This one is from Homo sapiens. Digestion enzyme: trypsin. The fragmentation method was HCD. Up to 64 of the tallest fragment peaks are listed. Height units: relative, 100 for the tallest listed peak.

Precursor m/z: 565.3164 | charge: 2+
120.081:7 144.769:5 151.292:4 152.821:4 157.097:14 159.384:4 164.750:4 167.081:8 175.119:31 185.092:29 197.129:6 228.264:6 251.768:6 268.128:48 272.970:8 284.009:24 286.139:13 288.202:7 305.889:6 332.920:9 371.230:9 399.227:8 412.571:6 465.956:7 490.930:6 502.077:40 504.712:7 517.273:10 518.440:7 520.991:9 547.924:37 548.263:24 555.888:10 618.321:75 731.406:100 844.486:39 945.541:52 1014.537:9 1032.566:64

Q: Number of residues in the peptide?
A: 10 residues.

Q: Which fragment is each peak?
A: y1 (175.119) | y4 (517.273) | y5 (618.321) | y6 (731.406) | y7 (844.486) | y8 (945.541) | y9 (1032.566) | b2 (185.092) | b3 (286.139) | b4 (399.227) | b2-H2O (167.081) | b3-H2O (268.128) | a2 (157.097) | a4 (371.230)

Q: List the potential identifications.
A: PSTLLTNLDR - 0.99